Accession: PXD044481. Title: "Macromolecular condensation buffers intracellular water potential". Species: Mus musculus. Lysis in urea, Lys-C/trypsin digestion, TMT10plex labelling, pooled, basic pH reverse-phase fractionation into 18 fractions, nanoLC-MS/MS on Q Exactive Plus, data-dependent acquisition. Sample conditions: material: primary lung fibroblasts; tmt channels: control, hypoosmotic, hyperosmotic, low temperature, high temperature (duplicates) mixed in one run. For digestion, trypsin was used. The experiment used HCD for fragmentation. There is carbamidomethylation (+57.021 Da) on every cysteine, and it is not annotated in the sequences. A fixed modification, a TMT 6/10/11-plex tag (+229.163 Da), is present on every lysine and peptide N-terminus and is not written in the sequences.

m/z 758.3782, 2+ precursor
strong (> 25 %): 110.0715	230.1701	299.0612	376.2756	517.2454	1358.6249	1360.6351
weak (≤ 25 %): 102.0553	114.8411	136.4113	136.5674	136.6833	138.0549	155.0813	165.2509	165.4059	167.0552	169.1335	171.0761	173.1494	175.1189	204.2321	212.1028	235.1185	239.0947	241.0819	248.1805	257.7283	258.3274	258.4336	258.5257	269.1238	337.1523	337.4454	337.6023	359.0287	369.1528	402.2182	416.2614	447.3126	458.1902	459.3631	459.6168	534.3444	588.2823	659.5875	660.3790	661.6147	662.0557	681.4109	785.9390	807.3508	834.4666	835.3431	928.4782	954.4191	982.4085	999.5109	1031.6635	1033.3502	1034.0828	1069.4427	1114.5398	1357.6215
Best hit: GDDASCFSAK, 99%
Formula: C58[13C]8H104N14[15N]2O22S
Monoisotopic mass: 1514.7441 Da
Error: -1.5 ppm
Backbone bonds with an ion: 7 of 9
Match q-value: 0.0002
From protein: YEATS domain-containing protein 2 (Yeats2, Q3TUF7)
Protein positions: 1153-1162
Taxon: Mus musculus
Measured neutral mass: 1514.742 Da
Stretches of unproven order: G1-D2, S5-C6
Assigned peaks: 230.1701 is tag ion, 517.2454 is b3, 376.2756 is y1, 402.2182 is b2, 999.5109 is y7, 447.3126 is y2, 534.3444 is y3, 1069.4427 is b8, 928.4782 is y6, 835.3431 is b6, 588.2823 is b4, 954.4191 is a7, 807.3508 is a6, 681.4109 is y4, 1114.5398 is y8, 982.4085 is b7